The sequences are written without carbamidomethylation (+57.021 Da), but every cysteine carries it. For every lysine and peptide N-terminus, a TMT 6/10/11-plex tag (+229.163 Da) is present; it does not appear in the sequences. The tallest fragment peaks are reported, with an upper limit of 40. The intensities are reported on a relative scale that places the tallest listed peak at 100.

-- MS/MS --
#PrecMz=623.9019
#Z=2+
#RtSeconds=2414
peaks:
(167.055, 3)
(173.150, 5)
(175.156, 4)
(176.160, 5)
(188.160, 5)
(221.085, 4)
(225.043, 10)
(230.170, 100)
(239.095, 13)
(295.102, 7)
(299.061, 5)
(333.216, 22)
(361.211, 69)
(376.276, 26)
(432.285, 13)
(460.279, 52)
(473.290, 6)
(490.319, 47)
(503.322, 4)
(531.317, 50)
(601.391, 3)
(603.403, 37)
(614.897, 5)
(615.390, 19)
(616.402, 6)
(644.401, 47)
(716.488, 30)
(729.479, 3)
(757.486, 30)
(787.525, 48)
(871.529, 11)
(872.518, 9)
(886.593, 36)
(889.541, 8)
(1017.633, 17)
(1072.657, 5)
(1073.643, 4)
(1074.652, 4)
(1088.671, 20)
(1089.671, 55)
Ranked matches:
#1 MVALLNK (prob. 0.99)
Modified residues: only the fixed ones | Formula: C51[13C]8H105N11[15N]2O13S | Bond coverage: 6 of 6 | Source protein: Catenin beta-1 (Ctnnb1, Q02248) | Position in protein: 282-288 | Taxon: Mus musculus | Order taken from the database: none
Fragment ions: {"230.170": "cleaved tag", "333.216": "a1", "361.211": "b1", "376.276": "y1", "432.285": "a2", "460.279": "b2", "473.290": "y2-NH3", "490.319": "y2", "503.322": "a3", "531.317": "b3", "603.403": "y3", "614.897": "precursor-H2O++", "615.390": "precursor-NH3++", "616.402": "a4", "644.401": "b4", "716.488": "y4", "757.486": "b5", "787.525": "y5", "871.529": "b6", "886.593": "y6"}

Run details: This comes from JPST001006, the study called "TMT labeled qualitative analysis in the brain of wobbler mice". The biological source of the sample is Mus musculus. Experimental condition: material: brain; tmt mix: wobbler and wild type; fraction: 12. Proteolysis: trypsin. The instrument used was Q Exactive.